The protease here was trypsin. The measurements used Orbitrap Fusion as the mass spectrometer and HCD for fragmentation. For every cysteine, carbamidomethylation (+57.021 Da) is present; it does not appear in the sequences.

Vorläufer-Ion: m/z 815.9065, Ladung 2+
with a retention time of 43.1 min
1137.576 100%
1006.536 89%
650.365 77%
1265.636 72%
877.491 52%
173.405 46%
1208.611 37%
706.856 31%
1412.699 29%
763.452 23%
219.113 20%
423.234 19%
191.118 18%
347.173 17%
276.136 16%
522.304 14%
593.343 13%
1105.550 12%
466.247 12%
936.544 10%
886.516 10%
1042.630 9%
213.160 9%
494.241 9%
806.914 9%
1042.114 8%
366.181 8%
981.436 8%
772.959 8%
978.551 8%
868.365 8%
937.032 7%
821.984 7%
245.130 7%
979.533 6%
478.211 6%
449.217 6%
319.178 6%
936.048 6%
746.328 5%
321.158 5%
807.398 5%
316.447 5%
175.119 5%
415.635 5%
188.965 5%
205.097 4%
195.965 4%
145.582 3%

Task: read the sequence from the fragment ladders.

Neutral precursor mass: 1629.798 Da, from m/z 815.9065 at charge 2+.

y series (read from the C-terminus; start 19.018, water plus a proton):
y1 175.119: +156.101 = R
y3 423.234: +248.115 = a gap that may be F + T (this step gives no order)
y4 522.304: +99.070 = V
y5 593.343: +71.039 = A
y6 650.365: +57.022 = G
y7 763.452: +113.087 = L/I
y8 877.491: +114.039 = N
y9 1006.536: +129.045 = E
y10 1137.576: +131.040 = M
y11 1208.611: +71.035 = A
y12 1265.636: +57.025 = G
y13 1412.699: +147.063 = F
Remainder from the last y ion to MH+: 218.11 = a gap that may be A + F (this step gives no order)

b ladder, read from the N-terminal end, beginning with a proton (1.007):
b2 219.113: +218.106 = a gap that may be A + F (this step gives no order)
b3 366.181: +147.068 = F
b? 494.241: +128.060 = a gap that may be Q, or A + G (this step gives no order)
b? 868.365: +374.124 = an unread stretch

What the steps support is <218.106>FGAMENLGAV<248.115>R; they leave the rest open. Read L as L or I.

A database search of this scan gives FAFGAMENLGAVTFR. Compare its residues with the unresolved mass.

218.106: FA, 218.106 by calculation
248.115: TF, 248.116 by calculation
Whole peptide: calculated 1629.797 Da, measured 1629.798.

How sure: 0.99
Assigned peaks: 175.119 y1+ | 423.234 y3+ | 522.304 y4+ | 593.343 y5+ | 650.365 y6+ | 763.452 y7+ | 877.491 y8+ | 1006.536 y9+ | 1137.576 y10+ | 1208.611 y11+ | 1265.636 y12+ | 1412.699 y13+ | 706.856 y13++ | 219.113 b2+ | 366.181 b3+ | 494.241 b5+ | 868.365 b8+ | 191.118 a2+ | 466.247 a5+ | 806.914 precursor-H2O++ | 807.398 precursor-NH3++ | 205.097 internal-FG | 276.136 internal-AFG | 347.173 internal-AFGA